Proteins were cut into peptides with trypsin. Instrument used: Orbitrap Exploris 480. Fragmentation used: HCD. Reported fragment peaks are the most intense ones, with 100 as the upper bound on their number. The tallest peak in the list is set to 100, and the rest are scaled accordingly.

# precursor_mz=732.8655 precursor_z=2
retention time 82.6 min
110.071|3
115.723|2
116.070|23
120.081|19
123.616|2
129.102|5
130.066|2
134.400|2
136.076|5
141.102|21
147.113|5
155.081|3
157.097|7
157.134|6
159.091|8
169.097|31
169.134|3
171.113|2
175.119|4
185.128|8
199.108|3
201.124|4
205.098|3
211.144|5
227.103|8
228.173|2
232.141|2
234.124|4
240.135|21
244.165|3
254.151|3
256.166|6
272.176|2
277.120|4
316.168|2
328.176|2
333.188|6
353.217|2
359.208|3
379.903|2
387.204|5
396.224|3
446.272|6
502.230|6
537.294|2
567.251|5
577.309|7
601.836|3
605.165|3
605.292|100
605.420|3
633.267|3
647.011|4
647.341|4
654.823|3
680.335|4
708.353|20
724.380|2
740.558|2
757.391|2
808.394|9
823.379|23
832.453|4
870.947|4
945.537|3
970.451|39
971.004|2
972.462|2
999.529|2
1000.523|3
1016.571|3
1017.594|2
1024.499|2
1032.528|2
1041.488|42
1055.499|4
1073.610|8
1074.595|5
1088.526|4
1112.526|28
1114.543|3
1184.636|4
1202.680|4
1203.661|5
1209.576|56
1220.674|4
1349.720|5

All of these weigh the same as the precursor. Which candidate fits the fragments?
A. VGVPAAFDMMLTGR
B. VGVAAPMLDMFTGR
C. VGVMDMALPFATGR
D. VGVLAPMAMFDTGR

Option A: VGVPAAFDMMLTGR. Ion matches (b and y): 17 for A, 9 for B, 12 for C and 8 for D.

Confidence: 90%
Explained peaks:
120.081	immonium F
129.102	a2
141.102	internal-PA-CO
157.097	b2
169.097	internal-PA
175.119	y1
228.173	a3
232.141	y2
240.135	internal-PAA
254.151	internal-GVP
256.166	b3
333.188	y3
353.217	b4
387.204	internal-PAAF
446.272	y4
502.230	internal-PAAFD
577.309	y5
605.292	y11^2
633.267	internal-PAAFDM
654.823	y12^2
708.353	y6
757.391	b8
823.379	y7
970.451	y8
1041.488	y9
1112.526	y10
1114.543	b11-H2O
1209.576	y11